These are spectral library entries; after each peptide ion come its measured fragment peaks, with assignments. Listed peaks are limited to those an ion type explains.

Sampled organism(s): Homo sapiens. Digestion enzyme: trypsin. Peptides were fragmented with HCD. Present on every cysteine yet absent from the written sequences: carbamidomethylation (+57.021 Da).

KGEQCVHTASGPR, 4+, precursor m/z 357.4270
102.055=0.09 "imm. E"
110.072=1.00 "imm. H"
112.087=0.08 "imm. R-NH3"
133.043=0.19 "imm. C(cam)"
136.590=0.45 "y2++"
158.092=0.11 "y1-NH3"
169.097=0.08 "b2-NH3"
175.119=0.74 "y1"
186.124=0.20 "b2"
237.135=0.25 "internal VH"
239.113=0.15 "internal HT"
255.144=0.14 "y2-NH3"
272.172=1.00 "y2"
297.153=0.12 "b3-H2O"
312.167=0.09 "y3-NH3"
315.165=0.12 "b3"
329.193=0.69 "y3"
354.182=0.30 "y7-H2O++"
363.188=0.21 "y7++"
403.719=0.13 "y8-H2O++"
412.723=0.15 "y8++"
416.225=0.35 "y4"
420.198=0.13 "b7++"
425.217=0.13 "b4-H2O"
426.200=0.13 "b4-NH3"
443.223=0.11 "b4"
461.711=0.19 "b8-H2O++"
462.207=0.17 "b8-NH3++"
484.224=0.08 "y9-NH3++"
487.263=0.18 "y5"
492.737=0.20 "y9++"
497.726=0.09 "b9-NH3++"
588.311=0.39 "y6"
725.370=0.16 "y7"
Posterior probability: 99%

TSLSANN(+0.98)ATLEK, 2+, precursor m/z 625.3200
129.103=0.10 "y1-H2O"
147.114=0.05 "y1"
161.093=0.13 "a2"
171.078=0.08 "b2-H2O"
173.129=0.09 "internal SL-CO"
189.088=0.41 "b2"
201.125=0.10 "internal SL"
284.163=0.40 "b3-H2O"
490.291=0.09 "y4"
561.327=0.36 "y5"
676.357=0.32 "y6"
790.396=0.30 "y7"
861.433=0.49 "y8"
948.470=1.00 "y9"
1061.561=0.23 "y10"
Posterior probability: 98%